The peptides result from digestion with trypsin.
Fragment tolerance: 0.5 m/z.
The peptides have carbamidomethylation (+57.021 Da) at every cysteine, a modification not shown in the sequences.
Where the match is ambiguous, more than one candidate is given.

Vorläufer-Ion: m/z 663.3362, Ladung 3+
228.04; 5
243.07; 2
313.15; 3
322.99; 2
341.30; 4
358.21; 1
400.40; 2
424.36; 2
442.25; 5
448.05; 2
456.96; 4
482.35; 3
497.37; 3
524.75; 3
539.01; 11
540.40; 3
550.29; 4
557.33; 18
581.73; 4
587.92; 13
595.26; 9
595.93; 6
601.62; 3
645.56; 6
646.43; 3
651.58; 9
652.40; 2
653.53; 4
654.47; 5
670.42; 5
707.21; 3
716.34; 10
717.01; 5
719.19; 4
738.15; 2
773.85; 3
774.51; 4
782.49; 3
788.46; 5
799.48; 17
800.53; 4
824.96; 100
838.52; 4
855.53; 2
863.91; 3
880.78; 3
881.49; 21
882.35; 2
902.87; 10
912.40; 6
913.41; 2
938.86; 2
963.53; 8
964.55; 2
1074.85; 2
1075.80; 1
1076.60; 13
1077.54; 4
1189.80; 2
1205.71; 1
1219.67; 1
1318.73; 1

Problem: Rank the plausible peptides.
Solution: GDDPK(+8)VVDEILELDEQR(+10) (0.99)

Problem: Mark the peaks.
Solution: 313.15: y2, 442.25: y3, 456.96: y7++, 482.35: b9++, 539.01: b10++, 557.33: y4, 595.26: b11++, 670.42: y5, 716.34: b13++, 782.49: y6-NH3, 799.48: y6, 800.53: y6 isotope, 838.52: b15++, 902.87: b16++, 912.40: y7, 913.41: y7 isotope, 963.53: b9, 964.55: b9 isotope, 1076.60: b10, 1077.54: b10 isotope, 1189.80: b11, 1318.73: b12

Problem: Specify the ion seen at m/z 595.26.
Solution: m/z 595.26 = b11++; the first 11 residues (GDDPKVVDEIL), charge 2+.